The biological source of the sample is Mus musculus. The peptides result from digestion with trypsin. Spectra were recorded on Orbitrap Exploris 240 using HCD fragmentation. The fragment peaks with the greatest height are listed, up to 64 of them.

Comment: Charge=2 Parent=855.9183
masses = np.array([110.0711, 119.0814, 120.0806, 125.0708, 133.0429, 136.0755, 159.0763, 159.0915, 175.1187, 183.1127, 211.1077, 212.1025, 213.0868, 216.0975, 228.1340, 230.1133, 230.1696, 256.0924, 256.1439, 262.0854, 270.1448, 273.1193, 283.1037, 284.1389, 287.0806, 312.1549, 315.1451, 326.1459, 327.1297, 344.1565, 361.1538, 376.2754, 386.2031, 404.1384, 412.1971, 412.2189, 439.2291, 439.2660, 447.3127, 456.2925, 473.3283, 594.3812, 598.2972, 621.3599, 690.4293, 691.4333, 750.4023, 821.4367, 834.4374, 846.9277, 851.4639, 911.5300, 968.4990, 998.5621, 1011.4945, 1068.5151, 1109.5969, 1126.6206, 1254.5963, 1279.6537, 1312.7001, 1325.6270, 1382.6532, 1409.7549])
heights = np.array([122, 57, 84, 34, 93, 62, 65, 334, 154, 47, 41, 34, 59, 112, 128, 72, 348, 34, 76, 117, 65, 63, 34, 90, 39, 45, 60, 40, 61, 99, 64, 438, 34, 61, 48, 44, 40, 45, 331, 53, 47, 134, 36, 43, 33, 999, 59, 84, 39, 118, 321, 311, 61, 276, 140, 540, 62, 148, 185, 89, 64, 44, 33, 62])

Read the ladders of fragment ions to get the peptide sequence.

Precursor record: m/z 855.9183 | charge 2+ | neutral mass 1709.822 Da.

For the y series, read from the C-terminus and start from water plus a proton (19.018):
y1 376.2754: +357.2576 = K(+229.16)
y2 447.3127: +71.0373 = A
y3 594.3812: +147.0685 = F
y4 691.4333: +97.0521 = P
y5 851.4639: +160.0306 = C(+57.02)
y6 1011.4945: +160.0306 = C(+57.02)
y7 1068.5151: +57.0206 = G
y8 1254.5963: +186.0812 = W
y9 1325.6270: +71.0307 = A
y10 1382.6532: +57.0262 = G
From: last y ion; to: whole peptide (MH+); difference: 328.18 = residues left unassigned

Here is the b series, read from the N-terminus and starting from a proton (1.007):
b2 228.1340: +227.1267 = a gap (could be A + R, or L/I + N, or Q + V, in either order)
b4 386.2031: +158.0691 = a gap (could be A + S, or G + T, in either order)

From b 228.1340, y 1382.6532 and the neutral mass: 101.05 = T

These singly charged ions give only part of the sequence: (227.1267 Da)TGAWGC[+57.0215]C[+57.0215]PFAK[+229.1629].

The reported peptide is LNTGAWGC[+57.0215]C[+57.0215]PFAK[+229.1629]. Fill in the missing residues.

227.1267 = LN (calculated 227.127)
The whole peptide comes to 1709.822 Da, against 1709.822 measured.

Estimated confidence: near certain
Identified fragments:
imm(F) 120.0806
imm(C(cam)) 133.0429
int(TG) 159.0763
imm(W) 159.0915
b2-NH3 211.1077
int(TGA-H2O) 212.1025
int(NT) 216.0975
b2 228.1340
int(TGA) 230.1133
tag ion 230.1696
int(NTG) 273.1193
b3-NH3 312.1549
int(GAW) 315.1451
int(NTGA) 344.1565
y1 376.2754
b4 386.2031
int(WGC[+57.0215]) 404.1384
b5-H2O 439.2291
y2 447.3127
y3 594.3812
y4 691.4333
y5-NH3 834.4374
y5 851.4639
y6 1011.4945
y7 1068.5151
y8 1254.5963
y9 1325.6270
y10 1382.6532